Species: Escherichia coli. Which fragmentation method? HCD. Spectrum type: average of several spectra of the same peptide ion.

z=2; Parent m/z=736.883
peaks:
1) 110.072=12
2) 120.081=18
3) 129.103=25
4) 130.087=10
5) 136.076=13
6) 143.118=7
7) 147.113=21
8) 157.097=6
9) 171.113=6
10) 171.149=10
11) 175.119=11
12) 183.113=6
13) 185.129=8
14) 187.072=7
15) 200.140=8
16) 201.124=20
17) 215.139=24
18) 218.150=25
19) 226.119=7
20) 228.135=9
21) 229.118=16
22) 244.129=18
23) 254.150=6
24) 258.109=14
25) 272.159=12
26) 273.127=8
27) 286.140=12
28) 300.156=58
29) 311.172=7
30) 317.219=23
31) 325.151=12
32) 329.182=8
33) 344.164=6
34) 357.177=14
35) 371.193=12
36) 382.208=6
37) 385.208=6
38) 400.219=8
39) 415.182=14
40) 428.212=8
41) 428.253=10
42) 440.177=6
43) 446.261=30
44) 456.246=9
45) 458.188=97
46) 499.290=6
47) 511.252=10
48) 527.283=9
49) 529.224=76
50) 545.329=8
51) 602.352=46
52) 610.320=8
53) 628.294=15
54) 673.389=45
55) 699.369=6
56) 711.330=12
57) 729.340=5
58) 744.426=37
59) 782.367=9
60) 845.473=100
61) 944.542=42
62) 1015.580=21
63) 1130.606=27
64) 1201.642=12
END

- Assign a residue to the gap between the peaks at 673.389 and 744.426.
  Peak-to-peak difference 71.037; matches alanine (A), residue mass 71.037.

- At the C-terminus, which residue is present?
  Lysine, K.

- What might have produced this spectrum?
  [Carbamyl]-DIADAVTAAGVEVAK
Estimated confidence: 0.99

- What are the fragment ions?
  y1 147.113 | y2 218.150 | y3 317.219 | y4 446.261 | y5 545.329 | y6 602.352 | y7 673.389 | y8 744.426 | y9 845.473 | y10 944.542 | y11 1015.580 | y12 1130.606 | y13 1201.642 | b4 458.188 | b5 529.224 | b6 628.294 | b7 729.340 | y1-18 129.103 | y1-17 130.087 | y2-18 200.140 | y2-17 201.124 | y4-18 428.253 | y11-18(2+) 499.290 | b3-18 325.151 | b4-18 440.177 | b7-18 711.330 | b8-18 782.367 | a2 244.129 | internal-AV-28 143.118 | internal-GV 157.097 | internal-AV 171.113 | internal-IA 185.129 | internal-AD 187.072 | internal-AGV 228.135 | internal-VE 229.118 | internal-AVT-18 254.150 | internal-ADA 258.109 | internal-AVT 272.159 | internal-DAV 286.140 | internal-IAD 300.156 | internal-ADAV 357.177 | internal-IADA 371.193 | internal-GVEV 385.208

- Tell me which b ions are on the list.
  b4, b5, b6 and b7.

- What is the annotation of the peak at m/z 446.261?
  The peak at m/z 446.261 is y4: the last 4 residues (EVAK), charge 1+.